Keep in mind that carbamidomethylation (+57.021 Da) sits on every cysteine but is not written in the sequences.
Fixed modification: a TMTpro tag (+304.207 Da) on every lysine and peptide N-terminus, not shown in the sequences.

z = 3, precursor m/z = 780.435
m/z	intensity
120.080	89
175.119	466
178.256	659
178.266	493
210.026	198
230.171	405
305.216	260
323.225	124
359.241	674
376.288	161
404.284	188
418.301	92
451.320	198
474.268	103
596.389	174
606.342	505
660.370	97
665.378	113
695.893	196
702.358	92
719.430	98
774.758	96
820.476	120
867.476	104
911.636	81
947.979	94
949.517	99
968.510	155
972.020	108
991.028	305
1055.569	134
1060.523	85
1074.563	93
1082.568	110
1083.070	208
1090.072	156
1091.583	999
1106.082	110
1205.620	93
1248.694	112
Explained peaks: 1091.583 b8; 359.241 y3; 606.342 b3; 175.119 y1; 991.028 b13++; 305.216 cleaved tag; 1083.070 b15++; 695.893 y10++; 404.284 b1; 376.288 a1; 968.510 y15++; 820.476 b5; 1248.694 y8; 867.476 y13++; 474.268 y4; 949.517 b6; 719.430 b4; 660.370 y9++; 774.758 precursor-NH3+++; 1205.620 b9; 1074.563 b8-NH3; 702.358 y6
Putative peptide: VSDLTQ(deam)AANKNNDALR
Confidence: very strong
Chemical formula: C86[13C]14H169N25[15N]4O34; Calculated monoisotopic mass: 2338.2738 Da; Backbone bonds with an ion: 12 of 15; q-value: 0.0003; Species: Mus musculus; Residues whose order the peaks leave open: S2-D3, A14-L15

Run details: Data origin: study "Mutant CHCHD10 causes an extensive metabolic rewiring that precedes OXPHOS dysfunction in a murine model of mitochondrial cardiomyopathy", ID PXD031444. Organism(s): Mus musculus. The sample: material: heart. Proteins were cut into peptides with trypsin. The measurements used Orbitrap Fusion Lumos as the mass spectrometer and HCD for fragmentation.